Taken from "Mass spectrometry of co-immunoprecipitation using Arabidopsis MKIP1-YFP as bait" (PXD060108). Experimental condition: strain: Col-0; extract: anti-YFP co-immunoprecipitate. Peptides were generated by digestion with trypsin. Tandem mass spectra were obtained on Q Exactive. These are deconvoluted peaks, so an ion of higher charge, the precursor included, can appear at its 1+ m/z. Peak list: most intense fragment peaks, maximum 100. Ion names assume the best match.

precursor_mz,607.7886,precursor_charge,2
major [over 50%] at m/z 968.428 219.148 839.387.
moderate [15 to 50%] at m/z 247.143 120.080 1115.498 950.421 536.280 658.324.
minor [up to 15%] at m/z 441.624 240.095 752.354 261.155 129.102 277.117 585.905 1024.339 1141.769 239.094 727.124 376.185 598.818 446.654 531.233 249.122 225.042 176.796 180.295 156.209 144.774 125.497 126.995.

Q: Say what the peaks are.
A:
y2 +NK 261.155
y4 +FQ 536.280
y6 +SE 752.354
y7 +S 839.387
y8 +E 968.428
y9 +F 1115.498
b2 +VF 247.143
b3 +E 376.185
y1-H2O 129.102
y8-H2O 950.421
a2 219.148
int FE-CO 249.122
int FE 277.117
Imm-F 120.080

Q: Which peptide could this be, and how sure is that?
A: VFESSEFQNK (0.99)

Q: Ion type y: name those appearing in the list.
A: y2, y4, y6, y7, y8 and y9.

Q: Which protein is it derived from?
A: Leucine-rich repeat and WD repeat-containing protein 1 (AT9943_LOCUS5251, A0A7G2E253), residues 979 to 988; it is shared, with other genes numbering 4.